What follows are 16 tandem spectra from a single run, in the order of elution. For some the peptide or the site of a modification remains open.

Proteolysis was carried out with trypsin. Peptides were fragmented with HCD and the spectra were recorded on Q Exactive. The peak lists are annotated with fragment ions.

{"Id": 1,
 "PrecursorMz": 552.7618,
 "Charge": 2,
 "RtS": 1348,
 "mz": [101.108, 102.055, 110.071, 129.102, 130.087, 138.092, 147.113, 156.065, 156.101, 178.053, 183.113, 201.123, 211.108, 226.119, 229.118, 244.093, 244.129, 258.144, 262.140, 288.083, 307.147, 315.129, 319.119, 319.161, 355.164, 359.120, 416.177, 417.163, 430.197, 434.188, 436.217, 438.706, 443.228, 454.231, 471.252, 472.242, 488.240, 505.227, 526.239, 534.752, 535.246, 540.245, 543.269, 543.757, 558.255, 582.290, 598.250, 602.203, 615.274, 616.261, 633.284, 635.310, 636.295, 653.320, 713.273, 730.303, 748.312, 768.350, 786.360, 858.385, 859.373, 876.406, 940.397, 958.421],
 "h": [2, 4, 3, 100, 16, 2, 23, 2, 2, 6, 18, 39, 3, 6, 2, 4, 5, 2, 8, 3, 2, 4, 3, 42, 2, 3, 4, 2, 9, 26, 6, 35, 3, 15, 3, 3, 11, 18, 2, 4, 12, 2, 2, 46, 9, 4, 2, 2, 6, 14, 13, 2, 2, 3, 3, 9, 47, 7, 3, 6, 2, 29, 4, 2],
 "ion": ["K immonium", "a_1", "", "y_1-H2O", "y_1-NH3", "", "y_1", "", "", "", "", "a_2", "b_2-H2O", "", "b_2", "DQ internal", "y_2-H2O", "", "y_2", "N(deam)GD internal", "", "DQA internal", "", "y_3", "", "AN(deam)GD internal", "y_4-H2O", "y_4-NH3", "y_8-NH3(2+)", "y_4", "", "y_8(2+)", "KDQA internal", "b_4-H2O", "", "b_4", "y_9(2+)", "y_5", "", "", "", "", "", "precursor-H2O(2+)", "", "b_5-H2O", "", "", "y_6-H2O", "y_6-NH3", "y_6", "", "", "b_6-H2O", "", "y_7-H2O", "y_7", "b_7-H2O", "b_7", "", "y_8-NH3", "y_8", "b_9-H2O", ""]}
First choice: EVKDQAN(deam)GDK
Confidence: confident, 99%
Also possible: n/a
Share of listed intensity explained: 84%
Cleavages seen: 9 of 9

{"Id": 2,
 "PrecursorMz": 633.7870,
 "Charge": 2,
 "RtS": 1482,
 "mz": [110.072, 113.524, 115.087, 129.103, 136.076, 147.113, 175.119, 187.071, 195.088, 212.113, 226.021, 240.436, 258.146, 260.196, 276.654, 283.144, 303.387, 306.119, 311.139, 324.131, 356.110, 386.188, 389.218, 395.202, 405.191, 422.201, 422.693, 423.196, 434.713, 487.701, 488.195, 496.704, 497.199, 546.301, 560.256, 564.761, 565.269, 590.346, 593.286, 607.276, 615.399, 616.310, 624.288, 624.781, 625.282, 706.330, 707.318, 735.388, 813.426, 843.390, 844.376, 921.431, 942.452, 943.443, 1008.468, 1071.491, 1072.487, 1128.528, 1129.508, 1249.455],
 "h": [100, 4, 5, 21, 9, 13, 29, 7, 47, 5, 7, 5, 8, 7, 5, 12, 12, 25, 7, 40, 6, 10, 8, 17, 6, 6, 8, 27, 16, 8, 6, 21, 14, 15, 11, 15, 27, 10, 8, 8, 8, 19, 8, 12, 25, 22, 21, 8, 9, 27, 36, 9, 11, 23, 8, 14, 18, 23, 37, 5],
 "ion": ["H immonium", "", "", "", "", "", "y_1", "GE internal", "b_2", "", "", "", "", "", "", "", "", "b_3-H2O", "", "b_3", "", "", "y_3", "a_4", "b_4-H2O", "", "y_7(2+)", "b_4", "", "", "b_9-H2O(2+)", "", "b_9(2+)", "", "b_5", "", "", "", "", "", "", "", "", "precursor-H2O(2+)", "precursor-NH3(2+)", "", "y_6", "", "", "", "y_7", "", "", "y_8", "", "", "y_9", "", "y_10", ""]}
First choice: HGEVHC(cam)GTN(deam)VR
Confidence: possible, 60%
Also possible: n/a

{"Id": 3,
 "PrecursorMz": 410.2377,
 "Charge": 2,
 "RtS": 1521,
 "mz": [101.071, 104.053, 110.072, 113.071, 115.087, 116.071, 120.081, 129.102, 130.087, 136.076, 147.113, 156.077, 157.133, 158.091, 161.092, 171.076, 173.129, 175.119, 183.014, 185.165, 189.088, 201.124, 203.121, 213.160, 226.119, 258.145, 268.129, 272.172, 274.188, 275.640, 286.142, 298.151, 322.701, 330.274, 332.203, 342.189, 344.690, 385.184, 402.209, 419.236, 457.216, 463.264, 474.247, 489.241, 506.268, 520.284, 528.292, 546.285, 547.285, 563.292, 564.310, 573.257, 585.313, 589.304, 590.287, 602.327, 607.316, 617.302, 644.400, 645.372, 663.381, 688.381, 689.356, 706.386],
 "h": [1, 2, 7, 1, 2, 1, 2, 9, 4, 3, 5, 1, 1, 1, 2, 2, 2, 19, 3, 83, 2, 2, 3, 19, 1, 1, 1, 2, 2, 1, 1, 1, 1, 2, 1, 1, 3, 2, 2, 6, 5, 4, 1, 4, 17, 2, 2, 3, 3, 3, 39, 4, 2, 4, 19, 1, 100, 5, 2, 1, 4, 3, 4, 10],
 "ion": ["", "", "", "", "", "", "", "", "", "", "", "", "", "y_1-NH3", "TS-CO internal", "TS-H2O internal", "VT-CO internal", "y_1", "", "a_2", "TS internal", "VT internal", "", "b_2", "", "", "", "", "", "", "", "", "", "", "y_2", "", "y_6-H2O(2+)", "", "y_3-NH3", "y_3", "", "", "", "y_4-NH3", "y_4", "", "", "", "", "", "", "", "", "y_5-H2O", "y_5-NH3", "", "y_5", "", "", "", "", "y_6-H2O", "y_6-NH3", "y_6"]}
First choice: LVTSSR(cit)R
Confidence: probable, 90%
Also possible: n/a
Share of listed intensity explained: 67%
Cleavages seen: 6 of 6

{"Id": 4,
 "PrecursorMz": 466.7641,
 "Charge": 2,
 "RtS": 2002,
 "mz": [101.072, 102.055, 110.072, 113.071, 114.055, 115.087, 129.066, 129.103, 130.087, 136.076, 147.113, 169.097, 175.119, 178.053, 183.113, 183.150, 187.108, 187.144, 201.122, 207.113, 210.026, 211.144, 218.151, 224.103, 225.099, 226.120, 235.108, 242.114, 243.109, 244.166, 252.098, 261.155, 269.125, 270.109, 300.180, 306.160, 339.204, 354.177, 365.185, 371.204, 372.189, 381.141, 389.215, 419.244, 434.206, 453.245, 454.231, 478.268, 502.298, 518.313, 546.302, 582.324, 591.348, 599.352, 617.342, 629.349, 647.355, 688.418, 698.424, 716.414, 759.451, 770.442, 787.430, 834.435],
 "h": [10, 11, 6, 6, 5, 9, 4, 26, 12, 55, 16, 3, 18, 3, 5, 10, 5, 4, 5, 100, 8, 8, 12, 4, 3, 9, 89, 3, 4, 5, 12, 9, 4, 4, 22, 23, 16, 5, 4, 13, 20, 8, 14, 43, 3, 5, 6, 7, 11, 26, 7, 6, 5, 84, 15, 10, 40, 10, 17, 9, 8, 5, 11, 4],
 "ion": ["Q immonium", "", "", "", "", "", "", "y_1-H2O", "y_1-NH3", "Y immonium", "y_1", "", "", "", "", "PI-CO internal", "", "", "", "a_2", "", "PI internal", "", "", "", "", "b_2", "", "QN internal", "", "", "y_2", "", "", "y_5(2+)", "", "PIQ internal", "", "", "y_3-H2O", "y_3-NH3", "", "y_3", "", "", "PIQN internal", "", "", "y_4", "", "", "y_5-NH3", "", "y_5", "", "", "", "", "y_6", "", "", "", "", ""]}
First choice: AYVPIQNK
Confidence: confident, 99%
Also possible: n/a
Share of listed intensity explained: 58%
Cleavages seen: 6 of 7
Peptide ends: one end was not made by the enzyme

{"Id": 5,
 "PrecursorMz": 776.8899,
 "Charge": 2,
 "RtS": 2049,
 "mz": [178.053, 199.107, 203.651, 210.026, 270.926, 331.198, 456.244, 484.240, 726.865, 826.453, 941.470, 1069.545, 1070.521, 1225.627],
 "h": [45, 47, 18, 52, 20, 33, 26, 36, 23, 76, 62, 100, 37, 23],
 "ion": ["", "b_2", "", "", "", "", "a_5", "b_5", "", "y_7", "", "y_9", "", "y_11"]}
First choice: TPEGVQN(deam)ALQQNPR
Confidence: probable, 90%
Also possible: n/a
Share of listed intensity explained: 51%
Cleavages seen: 4 of 13

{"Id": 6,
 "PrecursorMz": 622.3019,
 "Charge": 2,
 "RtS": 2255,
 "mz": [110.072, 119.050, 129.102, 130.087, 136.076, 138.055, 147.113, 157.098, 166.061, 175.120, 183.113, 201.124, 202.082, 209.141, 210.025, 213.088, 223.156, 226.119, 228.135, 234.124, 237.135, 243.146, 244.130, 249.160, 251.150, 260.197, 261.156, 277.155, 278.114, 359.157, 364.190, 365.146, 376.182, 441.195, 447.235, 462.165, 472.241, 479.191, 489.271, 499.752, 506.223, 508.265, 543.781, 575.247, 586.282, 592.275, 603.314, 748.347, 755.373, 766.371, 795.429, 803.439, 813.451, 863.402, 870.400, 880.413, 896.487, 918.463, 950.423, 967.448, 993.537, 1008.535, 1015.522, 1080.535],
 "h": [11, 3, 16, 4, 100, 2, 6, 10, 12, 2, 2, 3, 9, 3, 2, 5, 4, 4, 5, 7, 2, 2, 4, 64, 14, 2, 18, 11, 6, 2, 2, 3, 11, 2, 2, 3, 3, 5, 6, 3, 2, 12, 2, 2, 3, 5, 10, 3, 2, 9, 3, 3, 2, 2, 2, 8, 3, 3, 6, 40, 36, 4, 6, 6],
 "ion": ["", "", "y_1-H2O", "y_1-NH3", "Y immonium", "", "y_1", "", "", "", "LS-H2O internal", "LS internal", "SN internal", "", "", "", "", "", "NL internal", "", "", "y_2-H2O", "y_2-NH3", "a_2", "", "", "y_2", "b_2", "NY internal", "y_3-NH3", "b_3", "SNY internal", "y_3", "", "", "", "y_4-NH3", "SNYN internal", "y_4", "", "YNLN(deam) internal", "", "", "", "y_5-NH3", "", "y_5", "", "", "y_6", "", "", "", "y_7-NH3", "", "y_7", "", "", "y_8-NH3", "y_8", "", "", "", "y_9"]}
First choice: YLSNYNLN(deam)NK
Confidence: confident, 99%
Also possible: n/a
Share of listed intensity explained: 67%
Cleavages seen: 9 of 9

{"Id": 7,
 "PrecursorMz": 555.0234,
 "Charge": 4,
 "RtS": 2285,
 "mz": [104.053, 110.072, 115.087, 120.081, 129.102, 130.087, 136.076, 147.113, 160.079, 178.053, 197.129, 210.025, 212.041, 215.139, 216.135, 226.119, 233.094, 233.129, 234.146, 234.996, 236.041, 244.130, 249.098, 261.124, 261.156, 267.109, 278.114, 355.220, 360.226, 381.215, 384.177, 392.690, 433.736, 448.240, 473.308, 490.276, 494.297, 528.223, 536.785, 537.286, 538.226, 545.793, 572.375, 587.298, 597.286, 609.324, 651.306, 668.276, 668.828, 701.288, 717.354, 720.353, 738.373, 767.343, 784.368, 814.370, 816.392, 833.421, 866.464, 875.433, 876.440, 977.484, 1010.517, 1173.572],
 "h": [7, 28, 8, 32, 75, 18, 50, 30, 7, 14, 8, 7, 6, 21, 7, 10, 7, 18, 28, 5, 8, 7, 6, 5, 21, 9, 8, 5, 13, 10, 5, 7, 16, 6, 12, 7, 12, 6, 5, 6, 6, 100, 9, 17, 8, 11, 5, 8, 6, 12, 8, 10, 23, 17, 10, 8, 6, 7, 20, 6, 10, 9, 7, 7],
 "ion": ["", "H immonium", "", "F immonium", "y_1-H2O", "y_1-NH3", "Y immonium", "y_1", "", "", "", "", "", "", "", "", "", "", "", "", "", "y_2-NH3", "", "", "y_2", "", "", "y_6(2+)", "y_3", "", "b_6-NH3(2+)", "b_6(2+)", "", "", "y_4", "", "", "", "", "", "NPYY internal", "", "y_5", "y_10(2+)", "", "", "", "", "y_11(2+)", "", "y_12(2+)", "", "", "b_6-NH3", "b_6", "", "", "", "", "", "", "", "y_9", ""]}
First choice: VR(cit)EHFNPYYDEGHVIVNK
Confidence: likely, 75%
Also possible: VREHFN(deam)PYYDEGHVIVNK - unlikely, 10%

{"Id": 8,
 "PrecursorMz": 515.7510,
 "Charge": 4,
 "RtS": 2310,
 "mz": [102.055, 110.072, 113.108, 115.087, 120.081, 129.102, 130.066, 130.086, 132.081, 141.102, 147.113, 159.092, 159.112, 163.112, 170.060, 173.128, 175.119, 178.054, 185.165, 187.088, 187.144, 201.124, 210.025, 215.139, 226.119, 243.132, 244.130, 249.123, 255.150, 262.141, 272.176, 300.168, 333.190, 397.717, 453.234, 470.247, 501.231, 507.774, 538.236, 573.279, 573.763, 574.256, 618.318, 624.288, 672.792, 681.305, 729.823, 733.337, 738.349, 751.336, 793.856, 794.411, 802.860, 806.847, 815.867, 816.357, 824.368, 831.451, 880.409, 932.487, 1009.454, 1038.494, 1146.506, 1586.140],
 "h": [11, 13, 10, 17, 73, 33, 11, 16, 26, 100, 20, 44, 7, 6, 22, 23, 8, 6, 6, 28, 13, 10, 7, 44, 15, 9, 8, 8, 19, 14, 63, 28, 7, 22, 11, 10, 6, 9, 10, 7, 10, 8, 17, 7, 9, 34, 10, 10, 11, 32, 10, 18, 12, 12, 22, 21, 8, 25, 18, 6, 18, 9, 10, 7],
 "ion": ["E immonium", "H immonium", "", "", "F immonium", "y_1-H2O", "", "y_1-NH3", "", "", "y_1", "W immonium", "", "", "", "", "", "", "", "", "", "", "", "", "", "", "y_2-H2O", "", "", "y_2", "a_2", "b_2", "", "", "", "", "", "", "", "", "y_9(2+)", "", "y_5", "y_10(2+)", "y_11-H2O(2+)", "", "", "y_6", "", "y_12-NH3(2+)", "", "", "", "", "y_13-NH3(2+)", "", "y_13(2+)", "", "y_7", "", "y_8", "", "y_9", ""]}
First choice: LWLERN(deam)THEFDNNKDK
Confidence: probable, 90%
Also possible: n/a
Share of listed intensity explained: 42%
Cleavages seen: 10 of 15

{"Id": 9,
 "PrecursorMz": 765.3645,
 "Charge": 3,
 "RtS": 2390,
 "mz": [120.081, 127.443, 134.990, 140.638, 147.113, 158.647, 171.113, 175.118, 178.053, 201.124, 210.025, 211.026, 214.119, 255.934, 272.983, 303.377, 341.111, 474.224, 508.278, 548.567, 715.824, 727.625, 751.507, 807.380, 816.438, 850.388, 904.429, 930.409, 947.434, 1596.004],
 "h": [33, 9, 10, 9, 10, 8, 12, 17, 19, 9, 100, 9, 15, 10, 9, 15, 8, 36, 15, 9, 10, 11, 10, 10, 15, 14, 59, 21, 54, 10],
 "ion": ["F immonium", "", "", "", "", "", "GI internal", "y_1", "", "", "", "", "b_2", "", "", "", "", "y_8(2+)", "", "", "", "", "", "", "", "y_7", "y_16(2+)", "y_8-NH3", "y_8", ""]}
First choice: VNTDGAKDQGITFPSGDMQR(cit)R
Confidence: probable, 85%
Also possible: n/a
Share of listed intensity explained: 45%
Cleavages seen: 5 of 20

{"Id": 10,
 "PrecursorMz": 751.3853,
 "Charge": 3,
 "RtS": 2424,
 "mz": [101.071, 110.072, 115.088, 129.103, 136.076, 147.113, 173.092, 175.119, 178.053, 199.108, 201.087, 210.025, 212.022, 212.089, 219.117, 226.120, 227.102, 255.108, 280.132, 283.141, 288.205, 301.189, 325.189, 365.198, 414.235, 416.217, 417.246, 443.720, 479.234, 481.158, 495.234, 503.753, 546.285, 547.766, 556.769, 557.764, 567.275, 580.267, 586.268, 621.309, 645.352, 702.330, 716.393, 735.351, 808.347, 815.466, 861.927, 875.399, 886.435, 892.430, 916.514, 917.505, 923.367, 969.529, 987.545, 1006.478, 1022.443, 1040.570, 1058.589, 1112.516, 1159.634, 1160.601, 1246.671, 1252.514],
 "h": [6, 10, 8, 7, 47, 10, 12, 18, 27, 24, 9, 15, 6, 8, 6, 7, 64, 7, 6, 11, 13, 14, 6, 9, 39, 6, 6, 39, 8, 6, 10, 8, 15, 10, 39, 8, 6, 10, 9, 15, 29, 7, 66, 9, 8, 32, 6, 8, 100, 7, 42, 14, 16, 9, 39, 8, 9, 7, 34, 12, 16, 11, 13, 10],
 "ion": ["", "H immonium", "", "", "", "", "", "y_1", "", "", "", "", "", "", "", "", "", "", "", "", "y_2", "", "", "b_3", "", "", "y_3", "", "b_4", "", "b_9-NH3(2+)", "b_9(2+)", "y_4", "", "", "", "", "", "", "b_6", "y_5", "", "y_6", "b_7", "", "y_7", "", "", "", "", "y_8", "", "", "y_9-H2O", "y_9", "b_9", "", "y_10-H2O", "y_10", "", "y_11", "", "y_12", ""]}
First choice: NLHNAANRN(deam)STAATVAVEELR
Confidence: likely, 75%
Also possible: NLHNAAN(deam)RNSTAATVAVEELR - unlikely, 10%

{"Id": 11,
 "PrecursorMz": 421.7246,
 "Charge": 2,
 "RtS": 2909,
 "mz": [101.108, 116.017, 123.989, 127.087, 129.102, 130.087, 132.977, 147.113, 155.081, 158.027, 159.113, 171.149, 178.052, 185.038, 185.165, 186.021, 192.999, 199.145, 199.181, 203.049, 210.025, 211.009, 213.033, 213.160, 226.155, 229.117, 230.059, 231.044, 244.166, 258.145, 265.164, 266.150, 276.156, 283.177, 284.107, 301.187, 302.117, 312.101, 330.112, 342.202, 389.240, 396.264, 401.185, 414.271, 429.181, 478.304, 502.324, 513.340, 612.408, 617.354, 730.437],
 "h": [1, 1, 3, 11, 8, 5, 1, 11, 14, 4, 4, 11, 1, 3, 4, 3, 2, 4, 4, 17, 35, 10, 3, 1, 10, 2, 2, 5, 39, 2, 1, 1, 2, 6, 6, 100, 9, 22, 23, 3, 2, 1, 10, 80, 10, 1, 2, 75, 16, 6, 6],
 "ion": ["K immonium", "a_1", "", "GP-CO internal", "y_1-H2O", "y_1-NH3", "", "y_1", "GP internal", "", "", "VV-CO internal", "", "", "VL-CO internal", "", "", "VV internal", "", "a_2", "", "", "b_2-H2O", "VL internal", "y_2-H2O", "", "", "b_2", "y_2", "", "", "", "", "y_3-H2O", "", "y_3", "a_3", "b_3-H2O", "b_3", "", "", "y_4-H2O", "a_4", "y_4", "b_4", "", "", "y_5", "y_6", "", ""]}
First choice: C(pyrocam)SVVLGPK
Confidence: likely, 75%
Also possible: n/a

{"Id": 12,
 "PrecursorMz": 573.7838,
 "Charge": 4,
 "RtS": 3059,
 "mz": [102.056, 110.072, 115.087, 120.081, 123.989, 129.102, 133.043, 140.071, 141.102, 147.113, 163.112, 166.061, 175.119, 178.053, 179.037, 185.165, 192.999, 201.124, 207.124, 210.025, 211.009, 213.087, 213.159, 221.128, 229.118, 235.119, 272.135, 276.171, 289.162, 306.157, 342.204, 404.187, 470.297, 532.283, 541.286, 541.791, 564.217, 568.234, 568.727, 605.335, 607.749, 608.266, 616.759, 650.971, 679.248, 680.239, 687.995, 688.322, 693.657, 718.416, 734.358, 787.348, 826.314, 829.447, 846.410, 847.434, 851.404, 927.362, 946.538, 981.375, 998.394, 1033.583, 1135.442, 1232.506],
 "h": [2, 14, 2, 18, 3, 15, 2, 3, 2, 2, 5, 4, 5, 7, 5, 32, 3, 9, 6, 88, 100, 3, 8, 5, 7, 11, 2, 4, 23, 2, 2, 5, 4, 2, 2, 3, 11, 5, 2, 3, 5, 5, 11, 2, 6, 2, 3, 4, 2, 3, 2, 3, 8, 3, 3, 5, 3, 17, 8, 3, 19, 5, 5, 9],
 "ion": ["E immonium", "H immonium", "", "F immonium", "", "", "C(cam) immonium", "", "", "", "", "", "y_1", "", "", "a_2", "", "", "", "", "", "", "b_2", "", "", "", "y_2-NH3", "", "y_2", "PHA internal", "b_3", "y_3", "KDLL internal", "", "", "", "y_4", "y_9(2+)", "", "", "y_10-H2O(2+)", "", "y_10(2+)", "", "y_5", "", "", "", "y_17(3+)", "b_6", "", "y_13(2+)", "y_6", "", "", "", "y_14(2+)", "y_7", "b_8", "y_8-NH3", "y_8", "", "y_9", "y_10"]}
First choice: LVETFKDLLPHATFDC(cam)DNR picked at isotope +1
Confidence: confident, 99%
Also possible: n/a
Share of listed intensity explained: 42%
Cleavages seen: 15 of 18

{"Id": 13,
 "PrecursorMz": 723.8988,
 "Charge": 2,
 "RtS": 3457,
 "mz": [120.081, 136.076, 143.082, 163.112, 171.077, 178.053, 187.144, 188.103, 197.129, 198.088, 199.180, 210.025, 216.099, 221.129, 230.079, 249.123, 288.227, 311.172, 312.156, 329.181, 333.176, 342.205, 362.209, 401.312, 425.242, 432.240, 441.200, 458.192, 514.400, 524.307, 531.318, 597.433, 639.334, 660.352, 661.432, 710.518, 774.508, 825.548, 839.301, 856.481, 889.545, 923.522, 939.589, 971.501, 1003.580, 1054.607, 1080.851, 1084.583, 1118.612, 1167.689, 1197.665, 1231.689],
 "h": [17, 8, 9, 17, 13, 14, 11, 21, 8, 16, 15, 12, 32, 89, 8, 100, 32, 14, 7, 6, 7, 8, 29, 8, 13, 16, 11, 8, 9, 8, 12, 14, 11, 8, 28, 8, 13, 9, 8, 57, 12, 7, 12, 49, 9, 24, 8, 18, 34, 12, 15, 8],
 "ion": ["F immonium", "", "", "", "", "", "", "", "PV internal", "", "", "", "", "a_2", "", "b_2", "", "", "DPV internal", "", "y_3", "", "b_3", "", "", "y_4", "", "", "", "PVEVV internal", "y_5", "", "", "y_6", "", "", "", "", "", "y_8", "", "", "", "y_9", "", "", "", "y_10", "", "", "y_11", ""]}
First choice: TFLIDPVEVVGEK picked at isotope +1
Confidence: likely, 65%
Also possible: TFLIDPVEVVEGK picked at isotope +1 - unlikely, 35%

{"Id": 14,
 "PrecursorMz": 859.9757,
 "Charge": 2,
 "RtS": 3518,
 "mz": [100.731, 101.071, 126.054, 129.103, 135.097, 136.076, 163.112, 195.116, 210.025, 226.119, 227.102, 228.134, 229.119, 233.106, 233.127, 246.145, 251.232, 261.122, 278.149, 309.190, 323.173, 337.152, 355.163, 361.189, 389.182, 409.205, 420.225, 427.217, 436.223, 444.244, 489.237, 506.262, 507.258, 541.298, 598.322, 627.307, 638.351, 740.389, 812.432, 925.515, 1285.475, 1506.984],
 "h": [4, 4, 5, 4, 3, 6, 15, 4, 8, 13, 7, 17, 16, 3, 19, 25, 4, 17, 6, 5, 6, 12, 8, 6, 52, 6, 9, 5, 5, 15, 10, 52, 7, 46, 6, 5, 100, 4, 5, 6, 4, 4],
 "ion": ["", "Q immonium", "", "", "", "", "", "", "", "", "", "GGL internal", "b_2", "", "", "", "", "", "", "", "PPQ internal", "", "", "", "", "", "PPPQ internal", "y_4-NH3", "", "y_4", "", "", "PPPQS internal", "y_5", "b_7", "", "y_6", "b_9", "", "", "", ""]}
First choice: LDAGGLAAARALPPPQSL picked at isotope +1
Confidence: possible, 50%
Also possible: n/a

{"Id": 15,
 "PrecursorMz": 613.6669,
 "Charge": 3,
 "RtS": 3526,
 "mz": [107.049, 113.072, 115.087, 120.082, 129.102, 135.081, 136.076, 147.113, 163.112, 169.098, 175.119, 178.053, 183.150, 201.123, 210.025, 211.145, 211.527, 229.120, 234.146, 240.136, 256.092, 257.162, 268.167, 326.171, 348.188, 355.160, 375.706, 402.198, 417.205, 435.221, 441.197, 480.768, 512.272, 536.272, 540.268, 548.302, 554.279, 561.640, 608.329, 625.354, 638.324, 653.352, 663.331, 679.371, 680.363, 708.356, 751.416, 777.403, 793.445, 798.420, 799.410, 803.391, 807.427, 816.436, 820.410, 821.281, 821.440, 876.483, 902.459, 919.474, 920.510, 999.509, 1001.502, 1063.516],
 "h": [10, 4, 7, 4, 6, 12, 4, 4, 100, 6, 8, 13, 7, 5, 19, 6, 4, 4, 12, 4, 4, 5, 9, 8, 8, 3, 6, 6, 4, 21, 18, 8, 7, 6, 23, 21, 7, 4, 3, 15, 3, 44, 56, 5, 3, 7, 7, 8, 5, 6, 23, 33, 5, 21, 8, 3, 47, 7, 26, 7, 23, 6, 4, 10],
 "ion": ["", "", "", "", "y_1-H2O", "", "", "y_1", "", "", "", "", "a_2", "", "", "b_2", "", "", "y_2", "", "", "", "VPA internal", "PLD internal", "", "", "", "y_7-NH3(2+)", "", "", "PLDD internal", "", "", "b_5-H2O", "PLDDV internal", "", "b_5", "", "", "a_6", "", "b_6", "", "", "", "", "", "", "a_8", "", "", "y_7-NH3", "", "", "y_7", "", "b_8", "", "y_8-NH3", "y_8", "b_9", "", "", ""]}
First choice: LPLDDVPAVVRDLSN(deam)SK
Confidence: probable, 85%
Also possible: n/a
Share of listed intensity explained: 40%
Cleavages seen: 8 of 16

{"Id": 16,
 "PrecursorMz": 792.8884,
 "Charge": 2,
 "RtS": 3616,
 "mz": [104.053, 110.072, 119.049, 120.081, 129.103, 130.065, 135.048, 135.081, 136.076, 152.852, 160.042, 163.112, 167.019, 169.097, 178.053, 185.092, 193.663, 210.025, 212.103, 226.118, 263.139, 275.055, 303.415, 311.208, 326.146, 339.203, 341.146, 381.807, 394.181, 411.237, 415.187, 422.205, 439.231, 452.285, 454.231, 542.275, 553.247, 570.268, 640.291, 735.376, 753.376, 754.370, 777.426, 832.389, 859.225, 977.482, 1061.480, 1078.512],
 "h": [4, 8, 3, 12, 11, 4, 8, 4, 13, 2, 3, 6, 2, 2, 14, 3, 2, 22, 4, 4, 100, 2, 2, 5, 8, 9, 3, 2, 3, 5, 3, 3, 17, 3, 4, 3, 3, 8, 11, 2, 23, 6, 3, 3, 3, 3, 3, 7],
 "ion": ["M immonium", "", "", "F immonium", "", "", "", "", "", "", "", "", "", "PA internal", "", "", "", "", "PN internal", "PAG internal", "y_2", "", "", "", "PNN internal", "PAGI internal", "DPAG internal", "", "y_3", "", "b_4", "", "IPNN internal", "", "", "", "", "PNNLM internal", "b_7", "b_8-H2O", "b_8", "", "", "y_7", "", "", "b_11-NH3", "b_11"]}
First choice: IGEDPAGIPNNLMPF
Confidence: probable, 85%
Also possible: n/a
Share of listed intensity explained: 59%
Cleavages seen: 6 of 14
Peptide ends: one end was not made by the enzyme